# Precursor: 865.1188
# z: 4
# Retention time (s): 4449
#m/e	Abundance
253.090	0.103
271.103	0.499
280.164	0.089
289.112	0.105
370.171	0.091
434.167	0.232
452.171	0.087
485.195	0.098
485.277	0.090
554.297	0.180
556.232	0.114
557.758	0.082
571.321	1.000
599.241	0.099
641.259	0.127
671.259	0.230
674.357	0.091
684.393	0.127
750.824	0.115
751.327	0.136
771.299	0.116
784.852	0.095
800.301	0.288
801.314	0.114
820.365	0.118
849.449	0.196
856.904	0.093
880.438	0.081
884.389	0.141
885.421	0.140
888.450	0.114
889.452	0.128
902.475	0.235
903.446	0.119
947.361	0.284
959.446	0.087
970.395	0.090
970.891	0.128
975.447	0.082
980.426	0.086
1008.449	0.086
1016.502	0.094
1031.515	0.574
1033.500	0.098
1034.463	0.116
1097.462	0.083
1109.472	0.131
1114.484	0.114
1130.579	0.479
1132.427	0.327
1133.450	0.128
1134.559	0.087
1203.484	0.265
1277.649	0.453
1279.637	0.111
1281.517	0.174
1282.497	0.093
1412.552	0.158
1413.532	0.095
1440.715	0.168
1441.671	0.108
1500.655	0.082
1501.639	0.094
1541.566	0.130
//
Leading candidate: TEDSIRDYEDGMEVDTTPTVAGQFEDADVDH [good, 90%]
Mods: none
Molecular formula: C143H213N37O61S
Theoretical neutral mass: 3456.4423 Da
Mass error: +1.1 ppm
Share of listed intensity explained: 31%
Bonds covered: 14 of 30
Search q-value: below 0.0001
From protein: Methylosome subunit pICln (CLNS1A, P54105)
Position in protein: 207-237
Protein's organism: Homo sapiens
Fragment annotation: y_2-18 253.090; y_2 271.103; y_3 370.171; y_4 485.195; y_5 556.232; b_11^2 641.259; y_6 671.259; y_14^2 750.824; y_14^2 13C 751.327; b_13^2 771.299; y_7 800.301; y_8 947.361; b_17-18^2 970.395; b_17-17^2 970.891; b_8 980.426; b_9 1109.472; y_11 1203.484; b_11 1281.517; b_12 1412.552; y_14 1500.655

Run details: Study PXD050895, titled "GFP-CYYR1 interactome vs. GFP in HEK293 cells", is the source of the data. Sample source (organism): Homo sapiens. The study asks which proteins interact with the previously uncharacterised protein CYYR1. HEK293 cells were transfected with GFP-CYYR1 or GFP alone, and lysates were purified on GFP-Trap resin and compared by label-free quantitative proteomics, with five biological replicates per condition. Recorded for this sample: strain: HEK293; material: cell lysate; extract: GFP-Trap affinity pull-down. For digestion, trypsin was used. Tandem mass spectra were obtained on Q Exactive HF-X by means of HCD fragmentation.